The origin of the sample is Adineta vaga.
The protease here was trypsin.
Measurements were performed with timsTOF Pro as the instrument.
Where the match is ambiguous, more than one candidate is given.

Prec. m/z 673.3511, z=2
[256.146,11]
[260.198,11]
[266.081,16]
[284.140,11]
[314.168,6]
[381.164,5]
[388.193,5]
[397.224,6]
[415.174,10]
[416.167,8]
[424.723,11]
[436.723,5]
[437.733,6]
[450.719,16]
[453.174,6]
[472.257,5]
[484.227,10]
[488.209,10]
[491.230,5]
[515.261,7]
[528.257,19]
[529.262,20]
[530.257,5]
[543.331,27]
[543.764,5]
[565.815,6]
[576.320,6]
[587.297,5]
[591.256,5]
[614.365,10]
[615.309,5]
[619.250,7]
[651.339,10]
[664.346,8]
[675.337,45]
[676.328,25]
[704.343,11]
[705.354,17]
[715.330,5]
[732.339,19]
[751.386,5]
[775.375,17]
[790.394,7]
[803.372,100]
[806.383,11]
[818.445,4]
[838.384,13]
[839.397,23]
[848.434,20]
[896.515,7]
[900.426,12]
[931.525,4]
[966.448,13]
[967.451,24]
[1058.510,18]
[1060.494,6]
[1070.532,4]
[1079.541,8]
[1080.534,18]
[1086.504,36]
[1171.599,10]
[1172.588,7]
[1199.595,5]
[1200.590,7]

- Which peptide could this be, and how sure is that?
  TDRDMLAPWLK
Certainty: 0.99

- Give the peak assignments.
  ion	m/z
y2	260.198
internal PWL	397.224
b8²⁺	450.719
b4	488.209
y4	543.331
b9²⁺	543.764
a5	591.256
y5	614.365
b5	619.250
parent-H2O²⁺	664.346
a6	704.343
b6	732.339
a7	775.375
b7	803.372
b8	900.426
a9	1058.510
b9	1086.504
a10	1171.599
b10	1199.595
b10+i	1200.590